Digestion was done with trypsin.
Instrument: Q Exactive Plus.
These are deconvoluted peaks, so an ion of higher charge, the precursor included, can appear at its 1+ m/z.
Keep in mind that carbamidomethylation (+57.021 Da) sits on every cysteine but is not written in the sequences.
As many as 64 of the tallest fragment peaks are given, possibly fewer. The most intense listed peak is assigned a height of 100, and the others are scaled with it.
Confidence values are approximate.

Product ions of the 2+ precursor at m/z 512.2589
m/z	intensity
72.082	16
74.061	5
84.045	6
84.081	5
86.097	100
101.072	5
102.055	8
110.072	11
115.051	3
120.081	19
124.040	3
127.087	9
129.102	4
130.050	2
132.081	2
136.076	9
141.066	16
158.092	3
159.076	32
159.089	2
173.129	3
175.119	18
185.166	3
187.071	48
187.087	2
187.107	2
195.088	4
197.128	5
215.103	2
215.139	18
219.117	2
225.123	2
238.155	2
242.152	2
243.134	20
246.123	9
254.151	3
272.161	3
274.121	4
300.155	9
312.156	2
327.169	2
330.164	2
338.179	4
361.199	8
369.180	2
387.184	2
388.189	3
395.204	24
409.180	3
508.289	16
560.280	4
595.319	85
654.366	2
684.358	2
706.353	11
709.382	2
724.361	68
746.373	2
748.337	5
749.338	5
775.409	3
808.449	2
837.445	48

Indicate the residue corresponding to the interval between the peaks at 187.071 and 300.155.
The two peaks differ by 113.084; this matches leucine or isoleucine (L/I), residue mass 113.084.

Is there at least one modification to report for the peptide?
Modifications to report: none.

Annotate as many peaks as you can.
84.045 -> immonium E-H2O, 86.097 -> immonium L/I, 102.055 -> immonium E, 136.076 -> immonium Y, 158.092 -> y1-NH3, 159.076 -> a2, 175.119 -> y1, 187.071 -> b2, 215.139 -> EL-CO internal, 225.123 -> EL-H2O internal, 243.134 -> EL internal, 272.161 -> a3, 300.155 -> b3, 312.156 -> LES-H2O internal, 330.164 -> LES internal, 338.179 -> y2, 387.184 -> ESLG internal, 395.204 -> y3, 508.289 -> y4, 595.319 -> y5, 706.353 -> y6-H2O, 724.361 -> y6, 837.445 -> y7

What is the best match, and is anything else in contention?
GELESLGYR
Conf.: 99%

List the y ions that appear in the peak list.
y1, y2, y3, y4, y5, y6 and y7.